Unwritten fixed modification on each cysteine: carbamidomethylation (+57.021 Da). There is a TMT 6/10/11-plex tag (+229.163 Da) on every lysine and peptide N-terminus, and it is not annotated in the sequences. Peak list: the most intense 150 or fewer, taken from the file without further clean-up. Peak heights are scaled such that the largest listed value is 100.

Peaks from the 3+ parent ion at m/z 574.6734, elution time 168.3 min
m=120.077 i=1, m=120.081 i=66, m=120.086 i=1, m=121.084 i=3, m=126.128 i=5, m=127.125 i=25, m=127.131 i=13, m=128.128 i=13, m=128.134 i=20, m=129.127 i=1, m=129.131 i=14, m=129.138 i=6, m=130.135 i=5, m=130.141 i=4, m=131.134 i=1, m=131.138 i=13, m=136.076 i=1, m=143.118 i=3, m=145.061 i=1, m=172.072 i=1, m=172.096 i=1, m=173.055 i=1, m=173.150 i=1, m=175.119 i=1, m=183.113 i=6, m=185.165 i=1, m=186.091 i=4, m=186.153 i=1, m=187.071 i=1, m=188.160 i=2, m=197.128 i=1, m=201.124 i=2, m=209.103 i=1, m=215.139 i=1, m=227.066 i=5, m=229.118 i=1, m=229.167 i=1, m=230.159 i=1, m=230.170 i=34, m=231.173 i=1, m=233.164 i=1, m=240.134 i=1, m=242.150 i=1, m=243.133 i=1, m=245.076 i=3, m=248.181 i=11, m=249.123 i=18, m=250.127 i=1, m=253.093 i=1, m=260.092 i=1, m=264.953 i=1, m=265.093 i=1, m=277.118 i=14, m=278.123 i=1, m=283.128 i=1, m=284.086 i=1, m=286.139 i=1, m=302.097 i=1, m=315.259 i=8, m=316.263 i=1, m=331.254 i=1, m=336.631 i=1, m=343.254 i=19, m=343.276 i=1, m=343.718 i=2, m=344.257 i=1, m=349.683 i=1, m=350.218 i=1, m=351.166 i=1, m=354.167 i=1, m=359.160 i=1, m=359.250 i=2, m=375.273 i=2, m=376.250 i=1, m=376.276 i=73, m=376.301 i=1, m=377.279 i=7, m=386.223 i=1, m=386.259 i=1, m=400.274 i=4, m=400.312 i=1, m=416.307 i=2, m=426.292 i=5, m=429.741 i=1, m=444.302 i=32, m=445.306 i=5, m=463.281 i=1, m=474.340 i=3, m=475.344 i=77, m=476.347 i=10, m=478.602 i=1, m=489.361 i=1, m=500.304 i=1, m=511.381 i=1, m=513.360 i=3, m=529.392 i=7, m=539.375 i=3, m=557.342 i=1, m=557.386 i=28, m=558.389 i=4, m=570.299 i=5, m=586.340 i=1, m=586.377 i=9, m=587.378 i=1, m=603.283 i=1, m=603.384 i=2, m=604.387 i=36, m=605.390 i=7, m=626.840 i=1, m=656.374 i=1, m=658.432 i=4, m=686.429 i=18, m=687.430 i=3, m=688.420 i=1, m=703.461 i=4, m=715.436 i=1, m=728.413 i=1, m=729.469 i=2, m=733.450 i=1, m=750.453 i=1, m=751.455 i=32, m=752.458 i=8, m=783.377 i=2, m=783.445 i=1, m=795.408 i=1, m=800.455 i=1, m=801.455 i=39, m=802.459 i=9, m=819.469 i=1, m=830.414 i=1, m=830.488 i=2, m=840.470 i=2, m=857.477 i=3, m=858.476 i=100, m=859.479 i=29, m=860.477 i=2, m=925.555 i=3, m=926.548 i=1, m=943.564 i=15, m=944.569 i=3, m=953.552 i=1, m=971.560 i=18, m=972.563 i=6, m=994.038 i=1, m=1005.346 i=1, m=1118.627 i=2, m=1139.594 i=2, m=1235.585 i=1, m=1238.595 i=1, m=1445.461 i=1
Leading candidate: LTIEDGIFEVK
Estimated confidence: 0.99
Mods: only the fixed ones
Molecular formula: C74[13C]8H134N14[15N]2O23
Calculated mass: 1721.0017 Da
Error: -1.9 ppm
Backbone bonds with an ion: 10 of 10
Observed mass: 1720.998 Da
Specificity: one end was not made by the enzyme
Stretches of unproven order: none
Peak labels: y1+ +K 376.276 | y2+ +V 475.344 | y3+ +E 604.387 | y4+ +F 751.455 | b1+ +L 343.254 | b2+ +T 444.302 | b3+ +I 557.386 | b4+ +E 686.429 | b5+ +D 801.455 | b6+ +G 858.476 | b7+ +I 971.560 | b8+ +F 1118.627 | y1-NH3+ 359.250 | y3-H2O+ 586.377 | y4-H2O+ 733.450 | b2-H2O+ 426.292 | b3-H2O+ 539.375 | b5-H2O+ 783.445 | b6-H2O+ 840.470 | b7-H2O+ 953.552 | a1+ 315.259 | a2+ 416.307 | a3+ 529.392 | a4+ 658.432 | a6+ 830.488 | a7+ 943.564 | internal DG-CO 145.061 | internal DG 173.055 | internal TI-H2O 197.128 | internal EV-CO 201.124 | internal TI 215.139 | internal ED-H2O 227.066 | internal EV 229.118 | internal IE 243.133 | internal ED 245.076 | internal FE-CO 249.123 | internal FE 277.118 | internal EDG-H2O 284.086 | internal DGI 286.139 | internal EDG 302.097 | immonium F 120.081 | whole tag 230.170 | reporter ion 126.128 | reporter ion 127.125 | reporter ion 127.131 | reporter ion 128.128 | reporter ion 128.134 | reporter ion 129.127 | reporter ion 129.131 | reporter ion 129.138 | reporter ion 130.135 | reporter ion 130.141 | reporter ion 131.134 | reporter ion 131.138 | immonium F iso1 121.084 | whole tag iso1 231.173 | internal FE-CO iso1 250.127 | internal FE iso1 278.123 | a1+ iso1 316.263 | b1+ iso1 344.257 | y1+ iso1 377.279 | b2+ iso1 445.306 | y2+ iso1 476.347 | b3+ iso1 558.389 | y3-H2O+ iso1 587.378 | y3+ iso1 605.390 | b4+ iso1 687.430 | y4+ iso1 752.458 | b5+ iso1 802.459 | b6+ iso1 859.479 | b6+ iso2 860.477 | a7+ iso1 944.569 | b7+ iso1 972.563

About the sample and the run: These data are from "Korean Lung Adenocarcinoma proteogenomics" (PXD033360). The sample originates from Homo sapiens. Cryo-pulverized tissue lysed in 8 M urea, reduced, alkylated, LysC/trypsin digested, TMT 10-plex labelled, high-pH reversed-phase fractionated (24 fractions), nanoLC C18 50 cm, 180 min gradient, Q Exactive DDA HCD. Sample conditions: material: lung tissue; clinical group: never-smoker lung adenocarcinoma without EGFR or ALK alteration; extract: tryptic peptides, high-pH reversed-phase fraction, global proteome; fraction: 20. Protease for the digest: trypsin. Fragmentation by HCD; spectra measured on Q Exactive.